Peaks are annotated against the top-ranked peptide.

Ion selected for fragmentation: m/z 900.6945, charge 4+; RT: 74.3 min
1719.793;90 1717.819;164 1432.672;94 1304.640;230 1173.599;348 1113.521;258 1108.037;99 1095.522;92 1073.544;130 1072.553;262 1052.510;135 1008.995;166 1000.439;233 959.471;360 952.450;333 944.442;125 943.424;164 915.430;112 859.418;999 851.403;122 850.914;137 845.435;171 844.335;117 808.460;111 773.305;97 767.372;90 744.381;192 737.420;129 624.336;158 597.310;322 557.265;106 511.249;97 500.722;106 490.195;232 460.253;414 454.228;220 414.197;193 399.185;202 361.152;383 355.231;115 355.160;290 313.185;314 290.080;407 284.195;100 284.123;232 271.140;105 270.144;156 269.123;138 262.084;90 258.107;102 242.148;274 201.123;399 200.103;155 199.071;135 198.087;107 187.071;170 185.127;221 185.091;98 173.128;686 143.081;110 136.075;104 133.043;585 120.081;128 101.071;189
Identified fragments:
101.071	immonium Q
120.081	immonium F
133.043	immonium C(cam)
143.081	internal AA
173.128	a2
185.091	internal PS
185.127	y1
187.071	internal GE
200.103	internal AQ
201.123	b2
242.148	y2
258.107	internal GEA
262.084	internal C[Carbamidomethyl]E-CO
271.140	internal AAQ
284.123	internal EPG
284.195	internal GLL
290.080	internal C[Carbamidomethyl]E
313.185	y3
355.160	internal PGEA
355.231	internal GLLA
361.152	b3
414.197	internal PSTQ
454.228	internal PGEAV
460.253	y4
490.195	b4
511.249	internal PGEAVG
597.310	y5
744.381	y6
767.372	y13^2
773.305	b7
845.435	y7
850.914	y15-NH3^2
859.418	y15^2
915.430	y16-NH3^2
943.424	b9
952.450	y17^2
959.471	y8
1000.439	b10
1008.995	y18^2
1052.510	y19^2
1072.553	y9
1095.522	b11-H2O
1108.037	y20-NH3^2
1113.521	b11
1173.599	y10
1304.640	y11
1717.819	y15
Ranked matches:
- SLC[Carbamidomethyl]EPGEAVGLLAAQSIGEPSTQMTLNTFHFAGR[Label:13C(6)15N(4)]: high, 99%
Modified residues: carbamidomethylation on C3 and a heavy SILAC label on R34
Chemical formula: C149[13C]6H245N39[15N]4O51S2
Calculated monoisotopic mass: 3598.7424 Da
Share of listed intensity explained: 84%
Bond coverage: 23 of 33
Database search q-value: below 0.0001
Protein: DNA-directed RNA polymerase I subunit RPA1 (POLR1A, O95602)
Residues: 1203-1236
Protein's organism: Homo sapiens
Neutral mass: 3598.749 Da
Order taken from the database: S1-L2, P5-E7, A8-V9, L12-Q15, G18-E19, P20-S21, T22-Q23

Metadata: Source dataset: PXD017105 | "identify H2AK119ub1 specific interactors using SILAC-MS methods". The sample is from Homo sapiens. The study seeks nuclear proteins that bind specifically to nucleosomes carrying H2A lysine 119 monoubiquitination. Immobilised unmodified H2A or H2AK119ub1 mononucleosomes were incubated with SILAC light or heavy 293T nuclear extracts, and the pull-downs were combined and analysed in forward and label-swapped reverse experiments, each in duplicate. Sample conditions: strain: HEK293T; material: nuclear extract pull-down; extract: mononucleosome pull-down, in-gel digest; bait: H2AK119ub1 mononucleosome and unmodified H2A mononucleosome mixed. Enzymatic digestion was performed using trypsin. Instrument: Q Exactive; fragmentation: HCD.